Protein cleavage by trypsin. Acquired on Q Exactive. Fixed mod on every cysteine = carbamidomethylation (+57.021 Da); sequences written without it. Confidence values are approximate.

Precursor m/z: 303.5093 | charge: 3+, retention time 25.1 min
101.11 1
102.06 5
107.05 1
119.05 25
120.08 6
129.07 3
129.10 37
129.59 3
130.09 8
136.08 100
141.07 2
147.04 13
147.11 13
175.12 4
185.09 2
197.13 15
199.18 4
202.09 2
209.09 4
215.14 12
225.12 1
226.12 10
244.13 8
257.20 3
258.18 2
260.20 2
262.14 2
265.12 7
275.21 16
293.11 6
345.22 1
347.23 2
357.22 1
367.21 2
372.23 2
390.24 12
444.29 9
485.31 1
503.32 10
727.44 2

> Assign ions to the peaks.
101.11: imm. K, 102.06: imm. E, 129.10: y1-H2O, 129.59: y2-NH3 2+, 130.09: y1-NH3, 136.08: imm. Y, 147.11: y1, 244.13: DK internal, 257.20: y2-H2O, 258.18: y2-NH3, 265.12: a2, 275.21: y2, 293.11: b2, 357.22: IDK internal, 372.23: y3-H2O, 390.24: y3, 485.31: y4-H2O, 503.32: y4, 727.44: y6-H2O

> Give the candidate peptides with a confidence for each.
  YELIDKK (confidence 0.99)

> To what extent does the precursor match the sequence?
The error is +5.0 ppm, given a calculated m/z of 303.5078.

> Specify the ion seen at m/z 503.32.
The signal at m/z 503.32 corresponds to y4, namely the last 4 residues (IDKK), charge 1+.

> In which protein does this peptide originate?
Protein RecA (recA, A0AA87NQ37, Treponema medium), residues 297 to 303.

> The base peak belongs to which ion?
You are looking at imm. Y at m/z 136.08, which corresponds to the immonium ion of tyrosine.